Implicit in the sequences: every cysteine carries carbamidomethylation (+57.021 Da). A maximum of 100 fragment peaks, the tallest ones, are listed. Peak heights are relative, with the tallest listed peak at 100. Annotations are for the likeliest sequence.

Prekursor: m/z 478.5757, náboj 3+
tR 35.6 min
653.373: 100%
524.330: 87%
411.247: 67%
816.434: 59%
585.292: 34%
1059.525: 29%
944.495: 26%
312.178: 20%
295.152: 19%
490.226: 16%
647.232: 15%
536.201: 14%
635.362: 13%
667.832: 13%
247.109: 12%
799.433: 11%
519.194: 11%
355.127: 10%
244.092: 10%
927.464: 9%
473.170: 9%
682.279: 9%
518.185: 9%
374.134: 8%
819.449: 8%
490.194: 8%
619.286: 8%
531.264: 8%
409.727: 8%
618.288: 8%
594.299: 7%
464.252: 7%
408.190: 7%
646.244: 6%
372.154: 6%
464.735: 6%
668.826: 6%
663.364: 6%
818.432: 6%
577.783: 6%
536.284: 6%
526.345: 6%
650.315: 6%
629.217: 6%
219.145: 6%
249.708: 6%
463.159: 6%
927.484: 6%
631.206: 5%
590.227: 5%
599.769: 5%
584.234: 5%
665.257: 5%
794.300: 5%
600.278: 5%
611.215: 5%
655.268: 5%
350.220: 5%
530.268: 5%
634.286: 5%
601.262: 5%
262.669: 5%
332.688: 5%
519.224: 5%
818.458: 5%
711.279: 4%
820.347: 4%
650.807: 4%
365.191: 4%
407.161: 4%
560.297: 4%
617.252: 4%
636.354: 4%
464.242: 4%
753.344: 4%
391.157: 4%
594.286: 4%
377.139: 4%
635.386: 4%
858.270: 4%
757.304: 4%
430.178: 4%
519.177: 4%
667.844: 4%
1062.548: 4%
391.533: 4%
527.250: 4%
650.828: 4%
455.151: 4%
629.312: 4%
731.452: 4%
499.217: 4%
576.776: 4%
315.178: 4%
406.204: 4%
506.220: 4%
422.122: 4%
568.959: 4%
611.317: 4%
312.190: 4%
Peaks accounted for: 312.178 -> y2, 411.247 -> y3, 524.330 -> y4, 262.669 -> y4^2+, 653.373 -> y5, 816.434 -> y6, 944.495 -> y7, 1059.525 -> y8, 530.268 -> y8^2+, 594.299 -> y9^2+, 667.832 -> y10^2+, 490.226 -> b4, 618.288 -> b5, 295.152 -> y2-NH3, 635.362 -> y5-H2O, 636.354 -> y5-NH3, 927.464 -> y7-NH3, 464.242 -> y7-NH3^2+, 585.292 -> y9-H2O^2+, 600.278 -> b5-H2O, 601.262 -> b5-NH3, 219.145 -> a2, 244.092 -> internal QD, 350.220 -> internal IVH, 372.154 -> internal QDQ, 519.224 -> internal FQDQ, 536.201 -> internal DQYE
Rank 1: VFQDQYEIVHR, confident, 99%
Chemical formula: C65H96N18O19 | Precursor mass error: -3.2 ppm | Matched intensity: 59% | Backbone bonds with an ion: 9 of 10 | Residues whose order the peaks leave open: H10-R11

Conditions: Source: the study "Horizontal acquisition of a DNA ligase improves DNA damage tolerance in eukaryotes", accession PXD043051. The specimen is from Adineta vaga. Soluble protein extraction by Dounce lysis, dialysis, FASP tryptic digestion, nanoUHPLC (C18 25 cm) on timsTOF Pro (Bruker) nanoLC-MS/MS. Conditions of this sample: material: whole animal soluble protein extract. Peptides were produced with trypsin as the protease. What were the spectra measured on? timsTOF Pro.